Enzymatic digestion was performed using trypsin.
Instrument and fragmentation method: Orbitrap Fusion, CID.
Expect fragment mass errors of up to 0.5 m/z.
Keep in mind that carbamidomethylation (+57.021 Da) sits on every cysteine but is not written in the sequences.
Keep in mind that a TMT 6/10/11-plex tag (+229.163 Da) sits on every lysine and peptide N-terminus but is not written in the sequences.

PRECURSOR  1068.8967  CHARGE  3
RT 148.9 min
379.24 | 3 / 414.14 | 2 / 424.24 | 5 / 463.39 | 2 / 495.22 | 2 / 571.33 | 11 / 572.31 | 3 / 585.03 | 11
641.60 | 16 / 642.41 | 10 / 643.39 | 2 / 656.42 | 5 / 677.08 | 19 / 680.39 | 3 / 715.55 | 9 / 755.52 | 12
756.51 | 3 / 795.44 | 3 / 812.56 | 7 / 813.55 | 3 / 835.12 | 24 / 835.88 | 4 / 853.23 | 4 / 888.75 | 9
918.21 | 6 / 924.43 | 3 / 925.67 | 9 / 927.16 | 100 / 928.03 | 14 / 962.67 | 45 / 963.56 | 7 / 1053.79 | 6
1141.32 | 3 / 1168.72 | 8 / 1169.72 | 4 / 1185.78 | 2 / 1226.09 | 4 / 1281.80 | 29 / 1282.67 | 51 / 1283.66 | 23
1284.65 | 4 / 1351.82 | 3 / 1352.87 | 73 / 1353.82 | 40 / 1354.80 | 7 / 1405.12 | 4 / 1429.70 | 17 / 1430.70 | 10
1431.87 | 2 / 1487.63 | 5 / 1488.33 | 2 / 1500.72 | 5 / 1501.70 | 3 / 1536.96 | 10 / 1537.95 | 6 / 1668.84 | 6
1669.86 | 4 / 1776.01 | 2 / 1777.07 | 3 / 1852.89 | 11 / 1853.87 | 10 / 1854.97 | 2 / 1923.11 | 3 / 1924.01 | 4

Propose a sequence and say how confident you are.
ILEAVGLQDIAPSPAAFPNFEDSTLFGR
ID confidence: confident, 99%

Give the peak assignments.
379.24 (y3), 585.03 (b9++), 641.60 (b10++ or y11++), 656.42 (b4), 677.08 (b11++), 680.39 (y6), 715.55 (y12++), 755.52 (b5), 756.51 (b5 M+1), 795.44 (y7), 812.56 (b6), 813.55 (b6 M+1), 835.12 (y15++), 853.23 (b15++), 888.75 (b16++), 924.43 (y8), 925.67 (b7), 927.16 (y17++), 962.67 (y18++), 1053.79 (b8), 1141.32 (b20++), 1168.72 (b9), 1169.72 (b9 M+1), 1281.80 (b10), 1282.67 (y11), 1283.66 (y11 M+1), 1352.87 (b11), 1353.82 (b11 M+1), 1429.70 (y12), 1430.70 (y12 M+1), 1500.72 (y13), 1501.70 (y13 M+1), 1536.96 (b13), 1537.95 (b13 M+1), 1668.84 (y15), 1669.86 (y15 M+1), 1776.01 (b16), 1777.07 (b16 M+1), 1852.89 (y17), 1853.87 (y17 M+1), 1923.11 (b17), 1924.01 (y18)

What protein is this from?
SURP and G-patch domain-containing protein 2 (SUGP2, Q8IX01), residues 498 to 525.

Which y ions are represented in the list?
y3, y6, y7, y8, y11, y12, y13, y15, y17 and y18.

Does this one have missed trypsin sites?
It has none.

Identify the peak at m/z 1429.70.
The signal at m/z 1429.70 is annotated y12: the last 12 residues (FPNFEDSTLFGR), charge 1+.